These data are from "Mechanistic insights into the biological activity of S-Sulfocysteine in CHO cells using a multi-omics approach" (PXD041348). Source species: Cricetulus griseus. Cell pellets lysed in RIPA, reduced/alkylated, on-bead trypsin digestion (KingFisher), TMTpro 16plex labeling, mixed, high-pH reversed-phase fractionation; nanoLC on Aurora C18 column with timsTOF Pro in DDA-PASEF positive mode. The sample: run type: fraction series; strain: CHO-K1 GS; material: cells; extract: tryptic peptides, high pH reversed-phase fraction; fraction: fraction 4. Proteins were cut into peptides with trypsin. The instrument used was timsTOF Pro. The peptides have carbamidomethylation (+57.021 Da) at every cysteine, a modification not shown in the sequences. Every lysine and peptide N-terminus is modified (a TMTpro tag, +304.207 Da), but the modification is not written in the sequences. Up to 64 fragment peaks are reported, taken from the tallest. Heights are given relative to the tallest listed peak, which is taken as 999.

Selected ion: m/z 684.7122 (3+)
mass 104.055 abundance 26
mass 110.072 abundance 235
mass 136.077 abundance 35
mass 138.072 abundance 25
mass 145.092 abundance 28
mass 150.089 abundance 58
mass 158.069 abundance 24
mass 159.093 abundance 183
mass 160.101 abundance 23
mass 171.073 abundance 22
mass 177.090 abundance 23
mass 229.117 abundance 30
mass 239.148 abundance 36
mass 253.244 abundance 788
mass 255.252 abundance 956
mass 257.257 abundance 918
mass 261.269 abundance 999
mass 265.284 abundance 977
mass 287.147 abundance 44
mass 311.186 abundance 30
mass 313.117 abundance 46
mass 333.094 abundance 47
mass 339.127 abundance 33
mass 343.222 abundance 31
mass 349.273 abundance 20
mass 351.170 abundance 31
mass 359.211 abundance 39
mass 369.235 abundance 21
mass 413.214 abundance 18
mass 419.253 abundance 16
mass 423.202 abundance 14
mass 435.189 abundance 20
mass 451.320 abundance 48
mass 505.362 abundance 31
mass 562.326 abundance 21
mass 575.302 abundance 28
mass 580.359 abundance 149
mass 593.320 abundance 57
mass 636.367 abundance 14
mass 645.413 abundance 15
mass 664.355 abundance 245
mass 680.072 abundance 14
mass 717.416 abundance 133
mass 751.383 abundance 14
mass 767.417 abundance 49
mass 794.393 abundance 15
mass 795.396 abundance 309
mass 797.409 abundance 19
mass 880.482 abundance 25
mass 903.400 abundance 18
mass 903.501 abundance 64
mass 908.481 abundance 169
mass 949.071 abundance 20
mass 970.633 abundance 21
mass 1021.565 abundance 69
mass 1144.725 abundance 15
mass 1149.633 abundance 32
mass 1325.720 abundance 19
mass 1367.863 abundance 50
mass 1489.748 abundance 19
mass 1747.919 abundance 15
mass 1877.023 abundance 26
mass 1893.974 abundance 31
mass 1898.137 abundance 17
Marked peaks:
y1: 451.320
y2: 580.359
y3: 717.416
y3²⁺: 359.211
y4: 903.501
b1: 419.253
b3: 593.320
b4: 664.355
b5: 795.396
b6: 908.481
b7: 1021.565
b8: 1149.633
b3-H2O: 575.302
a6: 880.482
imm(M): 104.055
imm(H): 110.072
imm(W): 159.093
Interpretation: NSSAMLLQWHEK
Match confidence: confident, 99%
Alternatives: none close
Precursor mass error: +1.4 ppm | Share of listed intensity explained: 24% | Order taken from the database: none